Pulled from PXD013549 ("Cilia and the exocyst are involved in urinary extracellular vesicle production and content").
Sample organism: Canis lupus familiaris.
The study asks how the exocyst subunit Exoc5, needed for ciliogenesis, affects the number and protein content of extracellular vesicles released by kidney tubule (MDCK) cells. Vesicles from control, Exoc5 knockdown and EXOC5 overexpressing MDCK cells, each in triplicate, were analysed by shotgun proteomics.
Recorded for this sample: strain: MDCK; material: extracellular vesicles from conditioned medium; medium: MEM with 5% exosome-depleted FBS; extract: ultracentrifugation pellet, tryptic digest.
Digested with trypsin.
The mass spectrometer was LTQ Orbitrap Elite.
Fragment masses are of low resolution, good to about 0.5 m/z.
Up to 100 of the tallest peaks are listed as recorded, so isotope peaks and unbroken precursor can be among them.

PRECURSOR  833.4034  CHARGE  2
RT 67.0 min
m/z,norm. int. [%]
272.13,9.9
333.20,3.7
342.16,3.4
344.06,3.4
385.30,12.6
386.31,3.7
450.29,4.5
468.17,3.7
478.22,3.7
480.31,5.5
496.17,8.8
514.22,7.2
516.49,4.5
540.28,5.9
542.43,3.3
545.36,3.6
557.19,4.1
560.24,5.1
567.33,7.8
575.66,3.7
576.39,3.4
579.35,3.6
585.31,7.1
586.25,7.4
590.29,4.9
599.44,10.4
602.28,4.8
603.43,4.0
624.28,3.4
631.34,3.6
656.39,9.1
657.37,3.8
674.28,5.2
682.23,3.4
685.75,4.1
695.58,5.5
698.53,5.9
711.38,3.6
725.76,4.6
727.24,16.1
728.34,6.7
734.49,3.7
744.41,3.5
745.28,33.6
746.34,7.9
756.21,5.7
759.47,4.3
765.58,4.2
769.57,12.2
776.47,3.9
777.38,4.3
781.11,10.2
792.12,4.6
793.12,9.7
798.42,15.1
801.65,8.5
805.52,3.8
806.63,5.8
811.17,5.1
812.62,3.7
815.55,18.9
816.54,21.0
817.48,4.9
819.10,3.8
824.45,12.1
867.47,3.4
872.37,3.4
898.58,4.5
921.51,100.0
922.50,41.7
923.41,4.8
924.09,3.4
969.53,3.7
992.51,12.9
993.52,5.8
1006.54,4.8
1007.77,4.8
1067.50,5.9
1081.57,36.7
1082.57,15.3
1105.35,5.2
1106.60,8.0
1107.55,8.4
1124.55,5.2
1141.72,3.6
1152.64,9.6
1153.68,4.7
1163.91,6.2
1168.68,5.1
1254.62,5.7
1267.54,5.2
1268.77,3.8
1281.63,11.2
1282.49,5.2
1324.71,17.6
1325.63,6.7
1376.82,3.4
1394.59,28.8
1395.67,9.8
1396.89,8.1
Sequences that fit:
- GAAAAGDAC(+57.02)PPQDVLPR, probability 99%
Monoisotopic mass: 1664.7941 Da | Error: -1.1 ppm | Bond coverage: 11 of 16 | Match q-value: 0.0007
Marked peaks:
- y2, 272.13
- b5, 342.16
- y3, 385.30
- y3 isotope, 386.31
- b7-H2O, 496.17
- b7, 514.22
- b8-H2O, 567.33
- b8, 585.31
- y5, 599.44
- b9-H2O, 727.24
- b9-H2O isotope, 728.34
- b9, 745.28
- b9 isotope, 746.34
- y15 2+, 769.57
- y7, 824.45
- y8, 921.51
- y8 isotope, 922.50
- b12, 1067.50
- y9, 1081.57
- y9 isotope, 1082.57
- y10, 1152.64
- y10 isotope, 1153.68
- y11, 1267.54
- b14, 1281.63
- b14 isotope, 1282.49
- y12, 1324.71
- y12 isotope, 1325.63
- b15, 1394.59
- y13, 1395.67